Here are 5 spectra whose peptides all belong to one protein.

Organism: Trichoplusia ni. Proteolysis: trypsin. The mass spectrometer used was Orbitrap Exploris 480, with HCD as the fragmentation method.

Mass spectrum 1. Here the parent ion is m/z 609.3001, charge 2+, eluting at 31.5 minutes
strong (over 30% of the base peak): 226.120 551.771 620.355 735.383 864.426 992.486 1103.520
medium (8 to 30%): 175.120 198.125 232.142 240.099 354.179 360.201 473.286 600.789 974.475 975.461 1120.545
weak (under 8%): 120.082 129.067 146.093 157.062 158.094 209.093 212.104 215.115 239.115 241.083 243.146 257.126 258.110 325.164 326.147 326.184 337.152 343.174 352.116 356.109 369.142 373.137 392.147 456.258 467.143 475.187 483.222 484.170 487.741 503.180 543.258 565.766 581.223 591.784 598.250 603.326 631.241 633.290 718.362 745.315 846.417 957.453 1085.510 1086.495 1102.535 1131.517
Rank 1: PQQEDFLQGR (firm, 99%)
What each peak is:
y1	175.120
y2	232.142
y3	360.201
y4	473.286
y5	620.355
y6	735.383
y7	864.426
y8	992.486
y9	1120.545
b2	226.120
b3	354.179
b4	483.222
b5	598.250
b6	745.315
y1-NH3	158.094
y2-NH3	215.115
y3-NH3	343.174
y4-NH3	456.258
y5-NH3	603.326
y6-NH3	718.362
y7-H2O	846.417
y8-H2O	974.475
y8-NH3	975.461
y8-H2O 2+	487.741
y9-H2O	1102.535
y9-NH3	1103.520
y9-H2O 2+	551.771
b2-NH3	209.093
b3-NH3	337.152
b5-NH3	581.223
a2	198.125
a3	326.184
precursor-NH3 2+	600.789
int(QE-H2O)	240.099
int(QQ)	257.126
int(QE)	258.110
int(QED)	373.137
int(EDF)	392.147
Imm-F	120.082

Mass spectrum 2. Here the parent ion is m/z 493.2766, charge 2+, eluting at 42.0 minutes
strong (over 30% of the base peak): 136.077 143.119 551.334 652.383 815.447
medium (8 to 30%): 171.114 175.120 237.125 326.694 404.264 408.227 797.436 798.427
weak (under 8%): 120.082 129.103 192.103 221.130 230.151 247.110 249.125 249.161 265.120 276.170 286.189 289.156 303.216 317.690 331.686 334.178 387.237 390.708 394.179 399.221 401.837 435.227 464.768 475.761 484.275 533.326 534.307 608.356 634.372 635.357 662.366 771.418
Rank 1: GIYTFTKR (firm, 99%)
What each peak is:
y1	175.120
y2	303.216
y3	404.264
y4	551.334
y4 2+	276.170
y5	652.383
y5 2+	326.694
y6	815.447
y6 2+	408.227
y7 2+	464.768
b2	171.114
b3	334.178
b4	435.227
y2-NH3	286.189
y3-NH3	387.237
y4-H2O	533.326
y4-NH3	534.307
y5-H2O	634.372
y5-NH3	635.357
y5-H2O 2+	317.690
y6-H2O	797.436
y6-NH3	798.427
y6-H2O 2+	399.221
a2	143.119
precursor-H2O 2+	484.275
int(TF-CO)	221.130
int(TK)	230.151
int(YT-CO)	237.125
int(YT-H2O)	247.110
int(TF)	249.125
int(YT)	265.120
Imm-F	120.082
Imm-Y	136.077

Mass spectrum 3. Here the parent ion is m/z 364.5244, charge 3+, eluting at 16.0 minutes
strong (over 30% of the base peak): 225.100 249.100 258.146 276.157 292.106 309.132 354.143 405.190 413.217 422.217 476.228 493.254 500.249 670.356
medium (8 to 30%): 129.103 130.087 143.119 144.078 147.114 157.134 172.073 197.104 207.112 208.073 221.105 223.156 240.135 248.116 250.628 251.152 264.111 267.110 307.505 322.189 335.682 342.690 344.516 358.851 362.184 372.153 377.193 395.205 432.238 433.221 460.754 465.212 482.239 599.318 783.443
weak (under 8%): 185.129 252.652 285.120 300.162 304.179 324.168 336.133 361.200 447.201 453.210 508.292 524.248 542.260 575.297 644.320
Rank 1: (carb)-QHLAVSHEK (good, 85%) or other (speculative, 15%)
What each peak is:
y1	147.114
y2	276.157
y3	413.217
y3 2+	207.112
y4	500.249
y4 2+	250.628
y5	599.318
y5 2+	300.162
y6	670.356
y6 2+	335.682
y7	783.443
y8 2+	460.754
y8 3+	307.505
b1	172.073
b2	309.132
b3	422.217
b4	493.254
y1-H2O	129.103
y1-NH3	130.087
y2-H2O	258.146
y3-H2O	395.205
y4-H2O	482.239
b2-NH3	292.106
b3-NH3	405.190
b4-NH3	476.228
b5-NH3	575.297
a1	144.078
precursor-NH3 3+	358.851
int(LA-CO)	157.134
int(LA)	185.129
int(SH-CO)	197.104
int(HL-CO)	223.156
int(SH)	225.100
int(HE-H2O)	249.100
int(HL)	251.152
int(HE)	267.110
int(HLA)	322.189
int(VSH)	324.168
int(SHE-H2O)	336.133
int(SHE)	354.143
int(VSHE)	453.210

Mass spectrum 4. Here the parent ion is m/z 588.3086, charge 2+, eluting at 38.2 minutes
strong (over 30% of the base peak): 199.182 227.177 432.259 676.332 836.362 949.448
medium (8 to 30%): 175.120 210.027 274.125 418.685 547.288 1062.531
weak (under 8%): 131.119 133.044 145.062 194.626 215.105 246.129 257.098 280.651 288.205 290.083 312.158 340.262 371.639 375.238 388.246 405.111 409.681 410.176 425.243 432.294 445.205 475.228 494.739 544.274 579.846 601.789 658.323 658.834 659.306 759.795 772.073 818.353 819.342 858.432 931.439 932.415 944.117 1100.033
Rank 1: ILLC(cam)EDGSLR (firm, 99%)
What each peak is:
y1	175.120
y2	288.205
y3	375.238
y4	432.259
y5	547.288
y6	676.332
y7	836.362
y7 2+	418.685
y8	949.448
y8 2+	475.228
y9	1062.531
b2	227.177
b3	340.262
y6-H2O	658.323
y6-NH3	659.306
y7-H2O	818.353
y7-NH3	819.342
y7-H2O 2+	409.681
y7-NH3 2+	410.176
y8-H2O	931.439
y8-NH3	932.415
a2	199.182
int(GS)	145.062
int(LC(cam)-CO)	246.129
int(LC(cam))	274.125
int(C(cam)E)	290.083
int(C(cam)ED)	405.111
Imm-C(cam)	133.044

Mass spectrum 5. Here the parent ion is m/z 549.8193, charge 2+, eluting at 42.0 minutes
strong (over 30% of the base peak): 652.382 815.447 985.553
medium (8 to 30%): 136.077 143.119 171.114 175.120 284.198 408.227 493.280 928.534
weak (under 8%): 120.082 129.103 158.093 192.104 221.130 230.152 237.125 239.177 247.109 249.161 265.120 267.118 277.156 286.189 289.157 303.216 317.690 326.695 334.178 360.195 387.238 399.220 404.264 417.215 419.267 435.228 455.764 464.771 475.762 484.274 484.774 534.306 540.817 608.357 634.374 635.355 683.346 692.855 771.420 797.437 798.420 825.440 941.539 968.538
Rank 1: LGIYTFTKR (firm, 99%)
What each peak is:
y1	175.120
y2	303.216
y3	404.264
y5	652.382
y5 2+	326.695
y6	815.447
y6 2+	408.227
y7	928.534
y7 2+	464.771
y8	985.553
y8 2+	493.280
b2	171.114
b3	284.198
y1-NH3	158.093
y2-NH3	286.189
y3-NH3	387.238
y4-NH3	534.306
y5-H2O	634.374
y5-NH3	635.355
y5-H2O 2+	317.690
y6-H2O	797.437
y6-NH3	798.420
y6-H2O 2+	399.220
y7-H2O 2+	455.764
y8-H2O 2+	484.274
a2	143.119
precursor-H2O 2+	540.817
int(TK)	230.152
int(YT-CO)	237.125
int(YT-H2O)	247.109
int(IY-CO)	249.161
int(YT)	265.120
int(IY)	277.156
int(GIY)	334.178
int(GIYT)	435.228
Imm-F	120.082
Imm-Y	136.077
y8-H2O 2+ 13C	484.774

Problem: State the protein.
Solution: Protein purity of essence (LOC113494523, A0A7E5VK81).